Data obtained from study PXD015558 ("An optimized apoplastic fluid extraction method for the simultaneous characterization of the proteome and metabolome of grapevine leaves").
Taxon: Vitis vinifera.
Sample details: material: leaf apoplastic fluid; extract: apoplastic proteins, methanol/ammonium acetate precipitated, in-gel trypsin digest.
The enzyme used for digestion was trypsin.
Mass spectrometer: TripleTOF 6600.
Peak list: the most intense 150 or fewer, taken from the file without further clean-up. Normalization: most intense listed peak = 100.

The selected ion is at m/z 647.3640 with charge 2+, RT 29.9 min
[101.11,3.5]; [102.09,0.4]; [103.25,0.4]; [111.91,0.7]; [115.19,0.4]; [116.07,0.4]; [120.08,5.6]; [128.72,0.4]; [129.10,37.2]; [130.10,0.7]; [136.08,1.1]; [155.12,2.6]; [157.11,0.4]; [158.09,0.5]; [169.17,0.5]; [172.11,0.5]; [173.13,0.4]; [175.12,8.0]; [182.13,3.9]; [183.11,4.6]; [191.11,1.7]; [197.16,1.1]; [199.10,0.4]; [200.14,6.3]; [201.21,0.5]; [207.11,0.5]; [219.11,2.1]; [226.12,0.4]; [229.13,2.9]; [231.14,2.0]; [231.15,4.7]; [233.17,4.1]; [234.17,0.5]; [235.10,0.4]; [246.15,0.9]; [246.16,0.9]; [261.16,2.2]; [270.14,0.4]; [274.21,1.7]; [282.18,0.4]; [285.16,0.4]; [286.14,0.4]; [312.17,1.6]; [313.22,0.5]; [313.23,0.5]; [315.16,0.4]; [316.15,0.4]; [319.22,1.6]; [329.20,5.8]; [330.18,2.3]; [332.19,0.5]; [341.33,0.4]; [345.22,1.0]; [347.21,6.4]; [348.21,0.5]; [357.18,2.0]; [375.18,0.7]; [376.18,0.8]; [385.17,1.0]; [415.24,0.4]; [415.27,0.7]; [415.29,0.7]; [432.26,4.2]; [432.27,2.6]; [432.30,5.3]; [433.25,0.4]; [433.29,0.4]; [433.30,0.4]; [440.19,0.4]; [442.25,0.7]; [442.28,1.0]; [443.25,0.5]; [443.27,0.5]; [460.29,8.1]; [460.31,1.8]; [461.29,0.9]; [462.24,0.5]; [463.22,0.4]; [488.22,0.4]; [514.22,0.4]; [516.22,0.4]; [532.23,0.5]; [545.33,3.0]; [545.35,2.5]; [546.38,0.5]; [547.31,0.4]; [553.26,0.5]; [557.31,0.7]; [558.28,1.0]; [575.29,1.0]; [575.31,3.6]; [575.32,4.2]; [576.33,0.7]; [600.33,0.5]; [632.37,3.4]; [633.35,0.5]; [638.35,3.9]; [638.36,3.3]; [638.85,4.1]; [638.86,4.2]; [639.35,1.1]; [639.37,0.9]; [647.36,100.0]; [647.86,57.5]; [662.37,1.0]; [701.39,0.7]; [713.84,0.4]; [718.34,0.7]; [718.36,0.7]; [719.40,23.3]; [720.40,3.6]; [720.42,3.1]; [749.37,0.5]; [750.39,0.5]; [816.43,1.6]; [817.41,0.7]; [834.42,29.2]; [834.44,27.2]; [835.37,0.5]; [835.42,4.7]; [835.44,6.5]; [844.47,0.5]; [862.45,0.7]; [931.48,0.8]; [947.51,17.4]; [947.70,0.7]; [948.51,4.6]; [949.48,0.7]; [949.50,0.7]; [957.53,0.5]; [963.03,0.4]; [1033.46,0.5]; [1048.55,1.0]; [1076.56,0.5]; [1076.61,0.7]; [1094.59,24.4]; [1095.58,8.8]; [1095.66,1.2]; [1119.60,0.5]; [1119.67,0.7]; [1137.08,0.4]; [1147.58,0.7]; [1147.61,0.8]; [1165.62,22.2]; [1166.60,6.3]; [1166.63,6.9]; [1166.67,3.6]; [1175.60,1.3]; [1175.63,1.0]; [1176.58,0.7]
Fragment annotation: 647.36 prec++, 647.86 prec++ iso1, 834.42 y8, 1094.59 y10, 719.40 y7, 1165.62 y11, 947.51 y9, 1095.58 y10 iso1, 460.29 b4, 175.12 y1, 1166.63 y11 iso1, 347.21 b3, 200.14 b2, 329.20 b3-H2O, 120.08 imm F, 432.30 a4, 835.42 y8 iso1, 948.51 y9 iso1, 183.11 b2-NH3, 638.86 prec-H2O++ iso1, 432.26 y4, 575.32 b5, 233.17 internal-FI-CO, 638.85 prec-NH3++, 182.13 b2-H2O, 720.40 y7 iso1, 101.11 a1, 632.37 y6, 638.36 prec-H2O++, 545.33 y5, 229.13 y2-NH3, 330.18 b3-NH3, 261.16 internal-FI, 219.11 internal-AF, 191.11 internal-AF-CO, 319.22 a3, 816.43 y8-H2O, 639.35 prec-NH3++ iso1, 662.37 b6, 345.22 y3, 558.28 b5-NH3, 442.28 b4-H2O, 1048.55 b10, 639.37 prec-H2O++ iso2, 461.29 b4 iso1, 246.16 y2, 376.18 internal-FID, 1147.61 y11-H2O, 931.48 b9-H2O, 375.18 b7++, 557.31 b5-H2O, 576.33 b5 iso1, 701.39 y7-H2O, 817.41 y8-NH3, 862.45 b8, 949.50 b9, 158.09 y1-NH3, 234.17 internal-FI-CO iso1, 348.21 b3 iso1, 443.27 b4-NH3, 749.37 b7, 844.47 b8-H2O, 1076.56 y10-H2O, 1119.60 b11, 316.15 internal-IDS, 415.24 y4-NH3, 433.25 y4 iso1, 433.30 a4 iso1, 463.22 internal-FIDS
Peptide candidates:
- KAFIDSSISVAR | very high
Elemental formula: C57H96N16O18 | Mass error: +3.6 ppm | Bonds covered: 11 of 11 | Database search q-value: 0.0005 | Precursor neutral mass: 1292.713 Da